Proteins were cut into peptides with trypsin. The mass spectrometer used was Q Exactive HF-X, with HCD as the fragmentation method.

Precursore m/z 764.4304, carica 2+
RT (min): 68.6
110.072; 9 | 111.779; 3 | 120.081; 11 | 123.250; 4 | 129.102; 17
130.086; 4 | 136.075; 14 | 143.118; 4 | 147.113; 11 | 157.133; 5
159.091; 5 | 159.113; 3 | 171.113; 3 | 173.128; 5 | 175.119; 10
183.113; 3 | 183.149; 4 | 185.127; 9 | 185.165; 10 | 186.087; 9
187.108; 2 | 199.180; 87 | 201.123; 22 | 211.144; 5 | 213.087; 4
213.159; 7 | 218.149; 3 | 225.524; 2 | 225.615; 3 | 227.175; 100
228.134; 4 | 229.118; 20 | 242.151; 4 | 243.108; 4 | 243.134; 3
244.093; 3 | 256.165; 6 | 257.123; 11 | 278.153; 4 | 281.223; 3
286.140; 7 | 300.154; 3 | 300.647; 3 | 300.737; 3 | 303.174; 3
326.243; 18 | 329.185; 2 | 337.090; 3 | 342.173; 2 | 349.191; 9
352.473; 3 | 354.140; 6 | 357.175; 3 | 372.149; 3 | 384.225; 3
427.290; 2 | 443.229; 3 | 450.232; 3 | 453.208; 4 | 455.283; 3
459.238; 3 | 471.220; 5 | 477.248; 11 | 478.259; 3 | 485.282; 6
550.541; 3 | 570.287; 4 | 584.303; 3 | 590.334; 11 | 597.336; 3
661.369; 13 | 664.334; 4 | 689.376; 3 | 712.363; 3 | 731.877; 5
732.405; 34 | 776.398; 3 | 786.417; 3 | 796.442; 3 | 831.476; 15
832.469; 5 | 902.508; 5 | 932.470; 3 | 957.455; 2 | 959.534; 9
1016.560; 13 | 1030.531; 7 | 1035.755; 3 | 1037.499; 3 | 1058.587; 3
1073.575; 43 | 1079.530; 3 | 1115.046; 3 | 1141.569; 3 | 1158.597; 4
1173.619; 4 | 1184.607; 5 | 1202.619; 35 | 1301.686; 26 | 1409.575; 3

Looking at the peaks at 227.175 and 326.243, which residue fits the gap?
The separation is 99.068, consistent with valine (V) at residue mass 99.068.

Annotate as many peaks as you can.
129.10 [y1-18] | 130.09 [y1-17] | 143.12 [internal-AV-28] | 147.11 [y1] | 157.13 [internal-AL-28] | 171.11 [internal-AV] | 185.13 [internal-AL] | 185.17 [internal-IV-28] | 186.09 [internal-GGA] | 199.18 [a2] | 201.12 [internal-VE-28] | 213.16 [internal-IV] | 227.18 [b2] | 228.13 [internal-GAV] | 229.12 [internal-VE] | 242.15 [internal-LQ] | 243.11 [internal-GGGA] | 244.09 [internal-EGG] | 256.17 [internal-AAL] | 278.15 [y2] | 286.14 [internal-VEG] | 326.24 [b3] | 349.19 [y3] | 384.23 [internal-AALQ] | 427.29 [a4] | 455.28 [b4] | 459.24 [y4-18] | 477.25 [y4] | 590.33 [y5] | 661.37 [y6] | 732.41 [y7] | 831.48 [y8] | 902.51 [y9] | 959.53 [y10] | 1016.56 [y11] | 1073.58 [y12] | 1184.61 [y13-18] | 1202.62 [y13] | 1301.69 [y14]

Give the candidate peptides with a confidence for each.
IIVEGGGAVAALQAMK
Certainty: 0.99

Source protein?
Armadillo repeat-containing protein 6 (ARMC6, Q6NXE6), residues 407 to 422.

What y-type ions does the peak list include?
y1, y2, y3, y4, y5, y6, y7, y8, y9, y10, y11, y12, y13 and y14.